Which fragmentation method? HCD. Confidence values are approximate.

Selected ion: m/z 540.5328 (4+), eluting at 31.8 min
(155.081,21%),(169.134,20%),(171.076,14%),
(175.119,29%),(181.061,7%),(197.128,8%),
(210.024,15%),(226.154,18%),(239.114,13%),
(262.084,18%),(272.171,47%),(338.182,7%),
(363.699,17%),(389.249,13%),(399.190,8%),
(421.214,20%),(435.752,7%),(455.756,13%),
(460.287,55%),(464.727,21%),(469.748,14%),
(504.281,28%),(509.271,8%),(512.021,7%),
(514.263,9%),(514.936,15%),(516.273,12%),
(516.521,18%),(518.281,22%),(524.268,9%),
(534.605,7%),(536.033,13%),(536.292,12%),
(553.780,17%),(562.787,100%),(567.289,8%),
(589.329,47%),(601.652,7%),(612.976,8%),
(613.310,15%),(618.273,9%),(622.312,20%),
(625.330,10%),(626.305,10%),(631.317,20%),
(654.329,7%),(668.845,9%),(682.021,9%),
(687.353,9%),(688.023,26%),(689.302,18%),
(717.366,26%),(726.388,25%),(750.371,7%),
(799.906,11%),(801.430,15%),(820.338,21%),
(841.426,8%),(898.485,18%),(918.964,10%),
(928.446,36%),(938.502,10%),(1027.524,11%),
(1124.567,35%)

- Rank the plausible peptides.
  PPKTHVTHHPVSDHEATLR, 0.99

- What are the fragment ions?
  y10 2+ = 562.787 | y4 = 460.287 | y5 = 589.329 | y8 = 928.446 | y10 = 1124.567 | y1 = 175.119 | y18 3+ = 688.023 | b13 2+ = 717.366 | y6 = 726.388 | b9 2+ = 518.281 | y8 2+ = 464.727 | y11 2+ = 631.317 | y11-H2O 2+ = 622.312 | PV-CO internal = 169.134 | y7 2+ = 421.214 | b8 = 898.485 | PK internal = 226.154 | y18 4+ 13C = 516.521 | y6 2+ = 363.699 | y10-H2O 2+ = 553.780 | y16 3+ 13C = 613.310 | prec-H2O 4+ = 536.033 | TH internal = 239.114 | y3 = 389.249 | y18 4+ = 516.273 | y14 2+ = 799.906 | y9 = 1027.524 | y16 2+ = 918.964 | b14 3+ = 524.268 | y9 2+ = 514.263 | PVSD internal = 399.190 | b9-H2O 2+ = 509.271 | PV internal = 197.128 | y16 3+ = 612.976 | y13 2+ = 750.371 | THV internal = 338.182